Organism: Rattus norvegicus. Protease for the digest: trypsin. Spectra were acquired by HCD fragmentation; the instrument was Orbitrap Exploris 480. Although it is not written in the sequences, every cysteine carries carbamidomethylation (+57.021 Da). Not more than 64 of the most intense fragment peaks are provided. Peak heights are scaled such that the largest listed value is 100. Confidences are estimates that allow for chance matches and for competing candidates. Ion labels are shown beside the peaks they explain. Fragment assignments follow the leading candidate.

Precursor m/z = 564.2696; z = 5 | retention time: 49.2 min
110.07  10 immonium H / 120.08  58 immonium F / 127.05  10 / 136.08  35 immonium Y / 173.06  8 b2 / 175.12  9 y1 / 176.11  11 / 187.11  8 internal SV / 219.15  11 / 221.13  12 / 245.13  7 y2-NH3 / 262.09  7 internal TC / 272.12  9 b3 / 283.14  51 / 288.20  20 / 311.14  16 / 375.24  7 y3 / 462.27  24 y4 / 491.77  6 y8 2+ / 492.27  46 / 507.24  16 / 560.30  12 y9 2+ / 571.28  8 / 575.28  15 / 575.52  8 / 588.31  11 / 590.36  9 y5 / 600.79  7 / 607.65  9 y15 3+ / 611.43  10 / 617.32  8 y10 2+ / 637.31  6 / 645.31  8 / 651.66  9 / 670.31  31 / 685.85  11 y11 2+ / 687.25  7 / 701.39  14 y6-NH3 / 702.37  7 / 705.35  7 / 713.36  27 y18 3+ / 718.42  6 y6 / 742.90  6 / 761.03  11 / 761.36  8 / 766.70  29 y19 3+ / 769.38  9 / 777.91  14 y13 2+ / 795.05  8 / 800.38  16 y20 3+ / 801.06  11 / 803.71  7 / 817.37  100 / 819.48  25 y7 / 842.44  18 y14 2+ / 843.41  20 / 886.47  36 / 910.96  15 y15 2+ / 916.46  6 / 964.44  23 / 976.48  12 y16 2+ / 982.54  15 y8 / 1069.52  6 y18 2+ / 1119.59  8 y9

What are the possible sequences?
1) GDVFTCSVMHEALHNHYTQKSISR [near certain, 99%]

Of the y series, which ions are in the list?
y1, y3, y4, y5, y6, y7, y8, y9, y10, y11, y13, y14, y15, y16, y18, y19 and y20.

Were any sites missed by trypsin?
Yes; the enzyme missed 1, after K20.

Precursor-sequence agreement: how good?
The expected m/z is 564.2697, making the error -0.2 ppm.